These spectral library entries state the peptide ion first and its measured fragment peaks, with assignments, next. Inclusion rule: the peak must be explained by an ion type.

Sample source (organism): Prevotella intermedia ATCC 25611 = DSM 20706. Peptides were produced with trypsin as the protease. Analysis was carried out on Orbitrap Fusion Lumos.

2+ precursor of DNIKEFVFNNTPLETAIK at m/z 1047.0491
	120.081(36) [imm. F]
	129.102(411) [y1-H2O]
	130.086(58) [y1-NH3]
	147.113(118) [y1]
	183.149(65) [internal-PL-CO]
	202.082(49) [a2]
	211.144(60) [internal-PL]
	212.067(61) [b2-H2O]
	213.051(64) [b2-NH3]
	230.077(999) [b2]
	240.134(45) [internal-KE-H2O]
	242.186(128) [y2-H2O]
	258.145(41) [internal-KE]
	260.197(118) [y2]
	277.119(46) [internal-EF]
	315.167(86) [a3]
	331.234(91) [y3]
	340.187(156) [internal-PLE]
	343.162(189) [b3]
	376.187(40) [internal-EFV]
	405.214(63) [internal-KEF]
	432.282(219) [y4]
	441.235(127) [internal-TPLE]
	454.230(50) [b4-NH3]
	471.257(56) [b4]
	477.210(36) [internal-FNNT]
	504.283(126) [internal-KEFV]
	512.273(162) [internal-PLETA]
	561.325(125) [y5]
	582.289(160) [b5-H2O]
	600.300(357) [b5]
	625.356(80) [internal-PLETAI]
	719.373(60) [a6]
	747.368(197) [b6]
	753.452(64) [y7-H2O]
	771.462(606) [y7]
	818.441(37) [a7]
	846.437(117) [b7]
	872.509(112) [y8]
	875.971(65) [y15++]
	986.552(103) [y9]
	993.502(52) [b8]
	1038.542(39) [parent-NH3++]
	1083.572(48) [y10-NH3]
	1100.595(188) [y10]
	1221.592(43) [b10]
	1230.644(52) [y11-NH3]
	1247.662(384) [y11]
	1305.620(54) [b11-NH3]
	1322.639(62) [b11]
	1346.731(206) [y12]
	1402.661(39) [b12-NH3]
	1476.768(40) [y13-NH3]
	1493.799(213) [y13]
	1604.825(43) [y14-H2O]
	1622.840(171) [y14]
	1750.931(44) [y15]
	1751.933(63) [y15 iso1]
Confidence in the match: confident, 99%

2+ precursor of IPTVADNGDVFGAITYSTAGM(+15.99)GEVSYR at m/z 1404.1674
	175.119(261) [y1]
	183.149(206) [a2]
	211.144(358) [b2]
	280.166(334) [internal-PTV-H2O]
	294.181(210) [b3-H2O]
	298.176(322) [internal-PTV]
	312.192(419) [b3]
	358.133(111) [internal-ADNG]
	369.214(530) [internal-PTVA]
	383.266(311) [a4]
	393.251(177) [b4-H2O]
	400.182(104) [internal-VADN]
	411.262(198) [b4]
	425.214(386) [y3]
	482.299(172) [b5]
	484.242(483) [internal-PTVAD]
	524.282(264) [y4]
	597.325(359) [b6]
	653.319(116) [y5]
	710.346(257) [y6]
	850.403(268) [y8-CH4SO]
	883.418(522) [b9]
	914.405(336) [y8]
	921.444(150) [y9-CH4SO]
	985.440(145) [y9]
	986.439(159) [y9 iso1]
	1022.488(180) [y10-CH4SO]
	1086.491(291) [y10]
	1109.521(656) [y11-CH4SO]
	1173.521(403) [y11]
	1272.589(429) [y12-CH4SO]
	1336.579(289) [y12]
	1373.633(999) [y13-CH4SO]
	1437.631(577) [y13]
	1486.713(500) [y14-CH4SO]
	1550.717(270) [y14]
	1557.753(300) [y15-CH4SO]
	1614.776(748) [y16-CH4SO]
	1678.771(388) [y16]
	1761.844(702) [y17-CH4SO]
	1825.846(391) [y17]
	1860.905(201) [y18-CH4SO]
Confidence in the match: confident, 99%

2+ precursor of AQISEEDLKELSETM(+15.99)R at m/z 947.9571
	175.119(68) [y1]
	183.076(168) [b2-NH3]
	200.103(999) [b2]
	313.188(157) [b3]
	359.204(57) [y3-CH4SO]
	400.220(56) [b4]
	423.203(67) [y3]
	461.152(86) [internal-SEED]
	488.249(37) [y4-CH4SO]
	511.251(41) [b5-H2O]
	529.263(50) [b5]
	575.280(163) [y5-CH4SO]
	639.279(101) [y5]
	688.365(214) [y6-CH4SO]
	752.362(121) [y6]
	759.870(135) [y13-CH4SO++]
	773.335(75) [b7]
	791.869(103) [y13++]
	816.409(162) [y14-CH4SO++]
	817.407(370) [y7-CH4SO]
	848.405(62) [y14++]
	881.407(240) [y7]
	915.960(421) [parent-CH4SO++]
	945.502(318) [y8-CH4SO]
	1009.502(151) [y8]
	1058.584(238) [y9-CH4SO]
	1122.583(97) [y9]
	1125.541(40) [b10-H2O]
	1143.553(72) [b10]
	1173.615(249) [y10-CH4SO]
	1237.609(104) [y10]
	1302.658(208) [y11-CH4SO]
	1366.648(84) [y11]
	1431.703(145) [y12-CH4SO]
	1495.695(38) [y12]
	1496.701(45) [y12 iso1]
	1518.731(392) [y13-CH4SO]
	1582.730(125) [y13]
	1631.814(167) [y14-CH4SO]
	1695.813(54) [y14]
Confidence in the match: confident, 99%

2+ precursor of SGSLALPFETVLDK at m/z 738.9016
	129.102(43) [y1-H2O]
	145.061(21) [b2]
	147.113(24) [y1]
	157.133(19) [internal-LA-CO]
	185.129(54) [internal-LA]
	201.124(47) [internal-SL]
	214.082(57) [b3-H2O]
	232.093(168) [b3]
	245.129(38) [internal-PF]
	254.150(24) [internal-SLA-H2O]
	258.145(24) [internal-GSL]
	262.140(30) [y2]
	272.161(47) [internal-SLA]
	317.182(36) [a4]
	327.166(112) [b4-H2O]
	345.177(53) [b4]
	374.171(75) [internal-PFE]
	375.224(54) [y3]
	388.220(70) [a5]
	398.204(224) [b5-H2O]
	416.214(213) [b5]
	474.292(47) [y4]
	474.757(45) [y8++]
	475.219(58) [internal-PFET]
	511.289(123) [b6-H2O]
	574.288(103) [internal-PFETV]
	575.339(105) [y5]
	687.372(95) [internal-PFETVL]
	704.382(44) [y6]
	851.451(55) [y7]
	930.493(29) [y8-H2O]
	948.504(999) [y8]
	1061.589(242) [y9]
	1132.626(190) [y10]
Confidence in the match: confident, 99%

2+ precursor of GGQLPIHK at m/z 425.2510
	84.044(72) [imm. Q-NH3]
	84.080(130) [imm. K-NH3]
	86.096(73) [imm. L/I]
	87.055(138) [a2]
	101.071(857) [imm. Q]
	110.071(372) [imm. H]
	115.050(502) [b2]
	129.102(217) [y1-H2O]
	130.086(148) [y1-NH3]
	147.113(178) [y1]
	186.087(125) [internal-GQ]
	215.114(119) [a3]
	243.109(812) [b3]
	247.657(47) [y4++]
	251.151(106) [internal-IH]
	266.161(380) [y2-H2O]
	284.172(746) [y2]
	328.199(61) [a4]
	348.203(234) [internal-PIH]
	356.193(63) [b4]
	359.718(80) [y6-NH3++]
	397.255(44) [y3]
	461.287(82) [internal-LPIH]
	476.299(93) [y4-H2O]
	494.309(999) [y4]
	607.394(321) [y5]
	718.428(74) [y6-NH3]
Confidence in the match: confident, 99%

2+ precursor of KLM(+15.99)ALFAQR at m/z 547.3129
	84.081(583) [imm. K-NH3]
	86.097(70) [imm. L/I]
	101.108(158) [a1]
	175.120(189) [y1]
	214.193(48) [a2]
	219.081(35) [internal-M(+15.99)A]
	224.178(88) [b2-H2O]
	225.162(85) [b2-NH3]
	242.188(147) [b2]
	261.129(40) [internal-LM(+15.99)]
	286.154(32) [y2-NH3]
	303.180(41) [y2]
	325.227(113) [b3-CH4SO]
	332.167(73) [internal-LM(+15.99)A]
	357.191(35) [y3-NH3]
	371.215(47) [b3-H2O]
	374.218(149) [y3]
	389.225(68) [b3]
	394.728(58) [y7-CH4SO++]
	396.264(33) [b4-CH4SO]
	426.727(48) [y7++]
	432.268(39) [a4]
	451.271(44) [y8-CH4SO++]
	460.263(42) [b4]
	483.270(39) [y8++]
	504.261(41) [y4-NH3]
	509.349(44) [b5-CH4SO]
	515.319(881) [parent-CH4SO++]
	521.288(402) [y4]
	538.312(61) [parent-H2O++]
	538.806(236) [parent-NH3++]
	545.353(37) [a5]
	573.346(90) [b5]
	634.373(350) [y5]
	705.411(728) [y6]
	720.418(52) [b6]
	788.448(999) [y7-CH4SO]
	852.448(660) [y7]
	901.534(588) [y8-CH4SO]
	965.532(387) [y8]
Confidence in the match: confident, 99%